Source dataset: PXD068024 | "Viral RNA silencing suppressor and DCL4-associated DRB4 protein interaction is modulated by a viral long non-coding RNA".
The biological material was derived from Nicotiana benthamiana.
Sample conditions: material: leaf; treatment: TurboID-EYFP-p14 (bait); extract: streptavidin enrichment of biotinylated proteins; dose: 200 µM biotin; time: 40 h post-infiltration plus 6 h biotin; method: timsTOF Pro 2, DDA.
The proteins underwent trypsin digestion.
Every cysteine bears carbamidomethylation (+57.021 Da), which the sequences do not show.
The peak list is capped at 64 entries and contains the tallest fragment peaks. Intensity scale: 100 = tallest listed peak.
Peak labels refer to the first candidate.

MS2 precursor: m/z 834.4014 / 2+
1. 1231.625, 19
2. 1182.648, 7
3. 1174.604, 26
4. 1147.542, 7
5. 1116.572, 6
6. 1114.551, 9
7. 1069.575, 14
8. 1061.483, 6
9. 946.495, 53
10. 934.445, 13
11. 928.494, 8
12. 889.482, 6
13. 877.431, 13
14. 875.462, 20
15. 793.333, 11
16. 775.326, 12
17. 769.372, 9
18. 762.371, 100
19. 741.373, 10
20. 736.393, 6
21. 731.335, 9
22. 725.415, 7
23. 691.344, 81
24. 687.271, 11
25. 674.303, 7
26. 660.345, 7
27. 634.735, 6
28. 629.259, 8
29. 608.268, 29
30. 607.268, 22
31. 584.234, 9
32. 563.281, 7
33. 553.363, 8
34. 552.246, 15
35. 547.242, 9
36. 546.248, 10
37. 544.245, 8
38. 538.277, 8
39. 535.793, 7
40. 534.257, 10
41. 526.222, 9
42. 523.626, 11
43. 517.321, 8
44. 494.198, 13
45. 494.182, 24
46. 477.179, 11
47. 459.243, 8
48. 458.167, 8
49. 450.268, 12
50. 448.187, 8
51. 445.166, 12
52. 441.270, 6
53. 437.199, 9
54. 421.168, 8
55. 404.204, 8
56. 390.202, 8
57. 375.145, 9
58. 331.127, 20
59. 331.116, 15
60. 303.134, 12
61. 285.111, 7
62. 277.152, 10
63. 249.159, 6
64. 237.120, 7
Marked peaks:
internal YI-CO: 249.16
internal YI: 277.15
b4: 331.13
b5: 494.18
b6: 607.27
y13-H2O++: 660.35
y7-NH3: 674.30
y7: 691.34
y8: 762.37
b8-H2O: 775.33
b8: 793.33
y9: 875.46
y10-H2O: 928.49
y10: 946.50
y12: 1174.60
Leading candidate: DGGTYIDAIAPGGFADK
Confidence: highly likely
Also possible: none found
PTMs: none
Chemical formula: C74H110N18O26
Error: +2.6 ppm
Share of listed intensity explained: 46%
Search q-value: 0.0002
Order taken from the database: D1-T4, P11-K17